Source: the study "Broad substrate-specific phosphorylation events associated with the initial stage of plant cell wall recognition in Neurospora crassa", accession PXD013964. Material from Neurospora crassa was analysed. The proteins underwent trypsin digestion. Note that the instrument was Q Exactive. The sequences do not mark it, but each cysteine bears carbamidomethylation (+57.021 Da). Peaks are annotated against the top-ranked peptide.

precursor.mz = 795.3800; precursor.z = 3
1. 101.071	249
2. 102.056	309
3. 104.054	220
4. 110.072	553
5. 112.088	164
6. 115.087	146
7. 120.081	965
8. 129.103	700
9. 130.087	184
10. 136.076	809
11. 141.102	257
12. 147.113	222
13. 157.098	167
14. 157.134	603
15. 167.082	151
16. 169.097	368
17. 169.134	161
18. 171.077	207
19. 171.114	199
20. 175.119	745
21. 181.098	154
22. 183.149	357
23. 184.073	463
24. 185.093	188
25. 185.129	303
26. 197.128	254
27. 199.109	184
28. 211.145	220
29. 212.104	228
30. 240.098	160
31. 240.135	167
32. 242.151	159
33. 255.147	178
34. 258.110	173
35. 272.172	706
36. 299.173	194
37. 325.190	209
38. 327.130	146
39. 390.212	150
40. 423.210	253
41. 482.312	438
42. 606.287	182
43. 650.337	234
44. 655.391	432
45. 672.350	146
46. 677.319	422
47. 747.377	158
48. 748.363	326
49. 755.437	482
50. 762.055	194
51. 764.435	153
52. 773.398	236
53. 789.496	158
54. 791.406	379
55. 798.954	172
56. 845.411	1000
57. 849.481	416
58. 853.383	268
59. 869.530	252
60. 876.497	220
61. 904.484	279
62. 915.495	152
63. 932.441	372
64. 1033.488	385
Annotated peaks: 101.071 (Q immonium) | 102.056 (E immonium) | 112.088 (R-NH3 immonium) | 120.081 (F immonium) | 136.076 (Y immonium) | 157.134 (a2) | 175.119 (y1) | 185.129 (b2) | 240.135 (internal-PAA) | 390.212 (y3) | 423.210 (y8 2+) | 606.287 (y5) | 677.319 (y6) | 748.363 (y7) | 845.411 (y8) | 932.441 (y9) | 1033.488 (y10)
Sequence: ALDDFGVDYIELTSPAASEQSR
P(correct): 90%
Lower-ranked matches: nothing close
Modifications: none; Precursor mass error: +0.1 ppm; Share of listed intensity explained: 38%; Bonds covered: 9 of 21; Protein match: homocitrate synthase (lys-5, V5IKX8); Location: 69-90; Observed mass: 2383.118 Da